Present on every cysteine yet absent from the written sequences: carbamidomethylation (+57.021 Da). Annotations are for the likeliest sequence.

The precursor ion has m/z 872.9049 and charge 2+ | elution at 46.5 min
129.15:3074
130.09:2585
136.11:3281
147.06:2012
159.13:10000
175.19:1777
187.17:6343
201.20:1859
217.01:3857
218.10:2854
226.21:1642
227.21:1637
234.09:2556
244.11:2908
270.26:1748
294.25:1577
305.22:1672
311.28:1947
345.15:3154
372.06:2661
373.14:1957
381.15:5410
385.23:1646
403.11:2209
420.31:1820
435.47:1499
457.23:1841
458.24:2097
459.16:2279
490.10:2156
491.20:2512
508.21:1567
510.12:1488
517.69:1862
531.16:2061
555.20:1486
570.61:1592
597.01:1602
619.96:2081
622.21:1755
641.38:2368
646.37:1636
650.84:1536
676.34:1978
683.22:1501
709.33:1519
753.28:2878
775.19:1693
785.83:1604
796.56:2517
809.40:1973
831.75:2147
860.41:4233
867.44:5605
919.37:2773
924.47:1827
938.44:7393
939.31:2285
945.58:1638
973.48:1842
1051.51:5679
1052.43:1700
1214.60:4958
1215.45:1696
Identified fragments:
147.06: y1 +K
381.15: y3 +YA
510.12: y4 +E
753.28: y6 +NE
867.44: y7 +N
938.44: y8 +A
1051.51: y9 +L
1214.60: y10 +Y
187.17: b2 +SV
403.11: b4 +TD
531.16: b5 +Q
129.15: y1-18
201.20: y2-17
622.21: y5-17
270.26: b3-18
385.23: b4-18
676.34: b6-18
860.41: b8-18
159.13: a2
136.11: Y immonium
939.31: y8 isotope
1052.43: y9 isotope
1215.45: y10 isotope
Peptide: SVTDQYLANNEEYAK (99%)
PTMs: none
Formula: C75H113N19O29
Cleavages seen: 10 of 14
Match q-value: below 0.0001
Organism: Mycolicibacterium smegmatis
Measured neutral mass: 1743.795 Da

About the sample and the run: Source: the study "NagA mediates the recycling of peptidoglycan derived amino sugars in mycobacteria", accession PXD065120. Species of origin: Mycolicibacterium smegmatis. Proteins were proteolysed with trypsin. Acquisition was done on Orbitrap Fusion. Fragments were measured at unit resolution, so match them within 0.5 m/z.